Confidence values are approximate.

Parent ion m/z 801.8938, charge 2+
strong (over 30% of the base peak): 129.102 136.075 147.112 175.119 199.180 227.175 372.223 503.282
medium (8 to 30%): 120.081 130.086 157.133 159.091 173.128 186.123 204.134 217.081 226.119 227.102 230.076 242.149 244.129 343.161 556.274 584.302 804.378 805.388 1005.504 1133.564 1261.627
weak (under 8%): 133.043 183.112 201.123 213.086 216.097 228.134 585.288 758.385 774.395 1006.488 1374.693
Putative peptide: [+57.0215]-GDINVC[+57.0215]IVGDPSTAK
Confidence: tentative, 40%
Other contenders: none in contention
Observed mass: 1601.773 Da
Identified fragments:
147.112  y(1) +K
503.282  y(5)
774.395  y(8) +VGD
230.076  b(2) +[+57.0215]-GD
343.161  b(3) +I
556.274  b(5) +NV
129.102  y(1)-H2O
130.086  y(1)-NH3
201.123  y(2)-NH3
133.043  immonium C(cam)

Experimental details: The sample comes from Homo sapiens. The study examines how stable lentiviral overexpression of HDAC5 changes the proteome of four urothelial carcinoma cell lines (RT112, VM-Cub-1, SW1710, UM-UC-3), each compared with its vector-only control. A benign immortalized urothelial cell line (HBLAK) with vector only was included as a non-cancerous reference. Experimental condition: strain: UM-UC-3; material: cultured cells; genotype: HDAC5 overexpression (lentiviral); health: urothelial carcinoma; medium: DMEM GlutaMAX with 10% fetal calf serum. The peptides result from digestion with trypsin. Run on Q Exactive, fragmented with HCD.